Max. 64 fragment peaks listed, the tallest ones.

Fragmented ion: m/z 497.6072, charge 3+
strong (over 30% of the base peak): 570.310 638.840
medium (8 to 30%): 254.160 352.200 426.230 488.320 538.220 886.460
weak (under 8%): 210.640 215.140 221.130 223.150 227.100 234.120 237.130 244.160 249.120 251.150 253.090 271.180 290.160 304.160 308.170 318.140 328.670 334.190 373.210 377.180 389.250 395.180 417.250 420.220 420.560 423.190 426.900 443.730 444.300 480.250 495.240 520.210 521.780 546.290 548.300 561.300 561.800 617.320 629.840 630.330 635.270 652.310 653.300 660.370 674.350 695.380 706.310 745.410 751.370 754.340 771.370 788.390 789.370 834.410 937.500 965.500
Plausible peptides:
- TLHPRPEGDVTLR (prob. 0.99)
Modified residues: none | Formula: C64H107N21O20 | Bonds covered: 8 of 12 | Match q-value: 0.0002 | Neutral mass: 1489.800 Da | Peptide ends: one end was not made by the enzyme
Peak assignments:
mz,ion
215.140,b2
227.100,int PE
251.150,int LH
254.160,int PR
271.180,y2-NH3
334.190,b3-H2O
352.200,b3
389.250,y3
426.230,y11+++
443.730,y8++
488.320,y4
521.780,y9++
561.300,y10-H2O++
561.800,y10-NH3++
570.310,y10++
629.840,y11-H2O++
630.330,y11-NH3++
638.840,y11++
660.370,y6
695.380,y12++
886.460,y8

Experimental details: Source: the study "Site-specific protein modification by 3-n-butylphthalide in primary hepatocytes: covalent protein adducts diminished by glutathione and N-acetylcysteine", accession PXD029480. Sample organism: Rattus norvegicus. The enzyme used for digestion was trypsin. Instrument for these spectra: Q Exactive HF-X.